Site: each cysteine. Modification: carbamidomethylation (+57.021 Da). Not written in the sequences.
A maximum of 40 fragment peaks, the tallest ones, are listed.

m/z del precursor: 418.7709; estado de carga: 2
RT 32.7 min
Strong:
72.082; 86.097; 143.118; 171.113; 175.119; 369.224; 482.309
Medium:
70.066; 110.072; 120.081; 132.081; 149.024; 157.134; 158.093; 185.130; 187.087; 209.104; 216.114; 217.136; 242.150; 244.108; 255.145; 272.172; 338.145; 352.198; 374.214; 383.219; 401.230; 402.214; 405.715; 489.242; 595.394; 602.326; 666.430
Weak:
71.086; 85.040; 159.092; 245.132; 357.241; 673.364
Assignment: VAAILPPR (secure, 99%)
Modified residues: none
Molecular formula: C39H69N11O9
Calculated mass: 835.5280 Da
Mass error: -0.9 ppm
Intensity explained: 62%
Bond coverage: 6 of 7
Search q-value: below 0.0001
From protein: Methyltransferase (FRAAL6820, Q0RAU7)
Species: Frankia alni
Precursor neutral mass: 835.527 Da
Peak labels: y1 175.119; y2 272.172; y3 369.224; y4 482.309; y5 595.394; y6 666.430; b2 171.113; b3 242.150; y1-NH3 158.093; y2-NH3 255.145; y3-NH3 352.198; a2 143.118; internal AI-CO 157.134; internal AI 185.130; P immonium 70.066; V immonium 72.082; L/I immonium 86.097

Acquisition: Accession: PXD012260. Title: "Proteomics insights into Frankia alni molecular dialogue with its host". Sample source (organism): Frankia alni ACN14a. Enzyme used for proteolysis: trypsin. The peptides were measured on Q Exactive.